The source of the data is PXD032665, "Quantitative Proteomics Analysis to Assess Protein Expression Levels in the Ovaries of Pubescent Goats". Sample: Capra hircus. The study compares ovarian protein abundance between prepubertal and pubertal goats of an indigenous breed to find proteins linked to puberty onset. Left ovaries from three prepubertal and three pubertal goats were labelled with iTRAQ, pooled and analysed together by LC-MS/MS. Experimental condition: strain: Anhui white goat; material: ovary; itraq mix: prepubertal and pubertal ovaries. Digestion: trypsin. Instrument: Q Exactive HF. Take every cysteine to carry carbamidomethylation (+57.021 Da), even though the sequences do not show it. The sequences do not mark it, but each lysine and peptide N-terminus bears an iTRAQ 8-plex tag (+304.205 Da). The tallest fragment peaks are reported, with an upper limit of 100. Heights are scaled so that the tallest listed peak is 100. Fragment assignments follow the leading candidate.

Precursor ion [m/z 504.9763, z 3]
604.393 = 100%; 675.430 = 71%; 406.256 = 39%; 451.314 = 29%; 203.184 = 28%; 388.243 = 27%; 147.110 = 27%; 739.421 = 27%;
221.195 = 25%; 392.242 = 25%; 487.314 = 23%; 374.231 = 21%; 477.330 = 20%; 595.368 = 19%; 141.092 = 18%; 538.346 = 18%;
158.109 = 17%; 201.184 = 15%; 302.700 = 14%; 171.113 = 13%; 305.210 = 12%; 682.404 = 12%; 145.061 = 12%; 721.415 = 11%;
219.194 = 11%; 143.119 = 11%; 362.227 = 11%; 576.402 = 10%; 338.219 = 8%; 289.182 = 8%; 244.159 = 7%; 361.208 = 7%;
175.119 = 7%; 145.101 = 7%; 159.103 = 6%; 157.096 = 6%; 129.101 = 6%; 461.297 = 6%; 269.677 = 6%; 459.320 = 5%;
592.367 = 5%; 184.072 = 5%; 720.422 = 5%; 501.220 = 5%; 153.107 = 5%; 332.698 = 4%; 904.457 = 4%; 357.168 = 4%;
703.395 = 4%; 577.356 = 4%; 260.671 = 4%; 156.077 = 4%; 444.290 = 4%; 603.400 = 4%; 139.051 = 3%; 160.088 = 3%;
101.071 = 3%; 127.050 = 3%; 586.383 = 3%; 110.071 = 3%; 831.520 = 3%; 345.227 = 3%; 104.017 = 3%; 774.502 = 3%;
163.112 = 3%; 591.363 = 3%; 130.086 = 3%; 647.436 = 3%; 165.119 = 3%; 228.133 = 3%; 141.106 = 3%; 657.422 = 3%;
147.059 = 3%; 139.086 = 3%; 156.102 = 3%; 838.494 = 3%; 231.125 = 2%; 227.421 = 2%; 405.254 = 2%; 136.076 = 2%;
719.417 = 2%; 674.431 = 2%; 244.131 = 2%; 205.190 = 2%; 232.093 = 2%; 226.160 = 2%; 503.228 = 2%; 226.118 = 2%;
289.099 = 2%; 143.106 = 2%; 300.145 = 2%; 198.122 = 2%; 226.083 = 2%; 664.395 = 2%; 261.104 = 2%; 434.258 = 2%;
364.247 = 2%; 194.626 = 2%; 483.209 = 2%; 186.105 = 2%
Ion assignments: 451.314 = y1 +K; 226.160 = y1++; 538.346 = y2 +S; 269.677 = y2++; 595.368 = y3 +G; 682.404 = y4 +S; 739.421 = y5 +G; 838.494 = y6 +V; 406.256 = b1 +T; 604.393 = b3 +VV; 675.430 = b4 +A; 774.502 = b5 +V; 831.520 = b6 +G; 260.671 = y2-H2O++; 577.356 = y3-H2O; 289.182 = y3-H2O++; 664.395 = y4-H2O; 332.698 = y4-H2O++; 721.415 = y5-H2O; 361.208 = y5-H2O++; 487.314 = b2-H2O; 586.383 = b3-H2O; 657.422 = b4-H2O; 477.330 = a2; 576.402 = a3; 647.436 = a4; 127.050 = int(GS-H2O); 129.101 = int(VG-CO); 145.061 = int(GS); 157.096 = int(VG); 171.113 = int(VA); 228.133 = int(AVG); 232.093 = int(SGS); 305.210 = tag ion
Peptide call: TVVAVGSGSK (0.99)
Molecular formula: C52[13C]14H117N17[15N]2O20
Share of listed intensity explained: 53%
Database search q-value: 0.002
From protein: 10 kDa heat shock protein, mitochondrial (HSPE1, A0A8C2NRB8)
Residues: 45-54
Neutral mass: 1511.907 Da
Peptide ends: one end was not made by the enzyme